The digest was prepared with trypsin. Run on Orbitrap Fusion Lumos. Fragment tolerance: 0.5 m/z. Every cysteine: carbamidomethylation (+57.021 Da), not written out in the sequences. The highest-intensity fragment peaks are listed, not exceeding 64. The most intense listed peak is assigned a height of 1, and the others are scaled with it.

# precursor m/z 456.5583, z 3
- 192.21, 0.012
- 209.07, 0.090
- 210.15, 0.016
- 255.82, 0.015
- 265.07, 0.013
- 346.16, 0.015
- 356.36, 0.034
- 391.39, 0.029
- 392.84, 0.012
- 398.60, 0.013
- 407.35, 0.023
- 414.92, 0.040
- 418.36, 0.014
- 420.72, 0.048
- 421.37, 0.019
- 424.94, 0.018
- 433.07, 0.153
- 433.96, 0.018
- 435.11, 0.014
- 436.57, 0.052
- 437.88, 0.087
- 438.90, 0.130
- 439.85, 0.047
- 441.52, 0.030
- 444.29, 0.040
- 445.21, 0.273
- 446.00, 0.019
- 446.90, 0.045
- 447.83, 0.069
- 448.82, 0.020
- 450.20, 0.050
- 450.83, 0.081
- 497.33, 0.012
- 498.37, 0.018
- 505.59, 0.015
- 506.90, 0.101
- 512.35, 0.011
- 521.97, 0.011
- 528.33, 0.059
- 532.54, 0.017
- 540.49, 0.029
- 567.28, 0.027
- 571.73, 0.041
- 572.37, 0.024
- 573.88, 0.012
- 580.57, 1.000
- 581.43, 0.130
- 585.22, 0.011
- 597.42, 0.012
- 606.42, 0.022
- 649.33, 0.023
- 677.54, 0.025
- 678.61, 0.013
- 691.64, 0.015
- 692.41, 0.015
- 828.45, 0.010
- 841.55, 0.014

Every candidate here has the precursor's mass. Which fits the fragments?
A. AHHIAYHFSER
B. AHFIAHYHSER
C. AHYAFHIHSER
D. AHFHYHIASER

Choose B, AHFIAHYHSER.

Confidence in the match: very high, 99%
Fragment ions: 580.57 = y9++; 433.07 = y10+++; 506.90 = y8++; 528.33 = y4; 414.92 = y6++; 356.36 = b3; 540.49 = b5; 391.39 = y3; 677.54 = b6; 678.61 = b6 isotope